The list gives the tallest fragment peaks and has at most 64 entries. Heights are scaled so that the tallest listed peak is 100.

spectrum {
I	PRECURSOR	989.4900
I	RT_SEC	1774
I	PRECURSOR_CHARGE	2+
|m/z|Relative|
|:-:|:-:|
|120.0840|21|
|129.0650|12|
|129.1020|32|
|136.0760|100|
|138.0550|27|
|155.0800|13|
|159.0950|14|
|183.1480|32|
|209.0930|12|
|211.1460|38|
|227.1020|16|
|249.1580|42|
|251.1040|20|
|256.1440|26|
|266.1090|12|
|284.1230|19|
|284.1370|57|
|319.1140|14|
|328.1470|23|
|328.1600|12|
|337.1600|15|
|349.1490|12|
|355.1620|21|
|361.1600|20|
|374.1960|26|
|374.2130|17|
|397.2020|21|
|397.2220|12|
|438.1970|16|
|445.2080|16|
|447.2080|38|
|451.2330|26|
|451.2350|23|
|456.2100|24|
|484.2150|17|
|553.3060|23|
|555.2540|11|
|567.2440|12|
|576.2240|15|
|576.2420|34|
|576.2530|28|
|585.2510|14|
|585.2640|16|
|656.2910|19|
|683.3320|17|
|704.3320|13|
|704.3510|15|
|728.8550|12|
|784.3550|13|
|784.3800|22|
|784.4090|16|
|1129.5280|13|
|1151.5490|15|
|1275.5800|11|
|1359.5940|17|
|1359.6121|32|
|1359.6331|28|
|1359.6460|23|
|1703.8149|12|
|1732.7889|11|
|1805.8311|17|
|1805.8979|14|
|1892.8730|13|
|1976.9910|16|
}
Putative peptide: TPEGAEAKPWYEPIYLGG - probable, 90%
Calculated monoisotopic mass: 1976.9520 Da
Precursor mass error: +6.8 ppm
Share of listed intensity explained: 30%
Bond coverage: 8 of 17
Taxon: Homo sapiens
Precursor neutral mass: 1976.965 Da
Peak labels:
mz,ion
136.08,imm. Y
266.11,internal PEG-H2O
284.12,internal PEG
328.15,b3
355.16,internal PEGA
438.20,b5-H2O
447.21,internal PWY
456.21,b5
567.24,b6-H2O
576.24,internal PWYE
585.25,b6
656.29,b7
728.86,b13++
784.38,b8
1359.61,b12
1732.79,b15

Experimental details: Sample species: Homo sapiens. Recorded for this sample: run type: fraction series; strain: IHW09004; material: HLA-homozygous B lymphoblastoid cells; medium: RPMI with 15% fetal bovine serum and sodium pyruvate; extract: HLA-DQ-bound peptides (SPVL3 antibody affinity eluate); fraction: RP-HPLC fraction 25. Prep note: protease digestion skipped. Spectrometer: TripleTOF 5600.